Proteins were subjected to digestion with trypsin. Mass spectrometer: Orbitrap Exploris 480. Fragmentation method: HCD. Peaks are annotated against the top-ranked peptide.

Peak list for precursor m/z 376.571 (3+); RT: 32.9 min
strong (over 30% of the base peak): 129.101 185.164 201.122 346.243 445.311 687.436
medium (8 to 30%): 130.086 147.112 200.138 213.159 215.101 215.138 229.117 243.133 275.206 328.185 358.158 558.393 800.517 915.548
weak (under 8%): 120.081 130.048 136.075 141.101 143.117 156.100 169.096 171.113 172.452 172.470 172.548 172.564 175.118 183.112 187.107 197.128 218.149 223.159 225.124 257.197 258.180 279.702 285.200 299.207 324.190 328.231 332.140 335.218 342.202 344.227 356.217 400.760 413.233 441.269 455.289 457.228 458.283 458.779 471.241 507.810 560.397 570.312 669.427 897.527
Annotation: internal-DL-CO at 201.122, y1-H2O at 129.101, a2 at 185.164, y6 at 687.436, y4 at 445.311, y3 at 346.243, internal-DL at 229.117, internal-AK at 200.138, y5 at 558.393, b3 at 328.185, y2 at 275.206, internal-LE at 243.133, y1 at 147.112, internal-DLE at 358.158, b2 at 213.159, internal-VD at 215.101, y8 at 915.548, internal-LE-CO at 215.138, y1-NH3 at 130.086, y7 at 800.517, internal-VD-CO at 187.107, y6-H2O at 669.427, internal-DLEI at 471.241, internal-EIV at 342.202, internal-VDLE at 457.228, y6-H2O(2+) at 335.218, b5 at 570.312, internal-EIV-H2O at 324.190, internal-LEI at 356.217, internal-VAK at 299.207, y8(2+) at 458.283, y2-H2O at 257.197, y3-H2O at 328.231, y7(2+) at 400.760, y8-H2O at 897.527, y9(2+) at 507.810, internal-VA at 171.113, y4(2+) at 223.159, y2-NH3 at 258.180, internal-VA-CO at 143.117, b4 at 441.269, y5(2+) at 279.702, internal-LE-H2O at 225.124, y6(2+) at 344.227
Top candidate: LVDLEIVAKK (confidence 99%)
Calculated monoisotopic mass: 1126.6962 Da | Intensity explained: 94% | Bond coverage: 9 of 9 | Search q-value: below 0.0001 | Observed mass: 1126.691 Da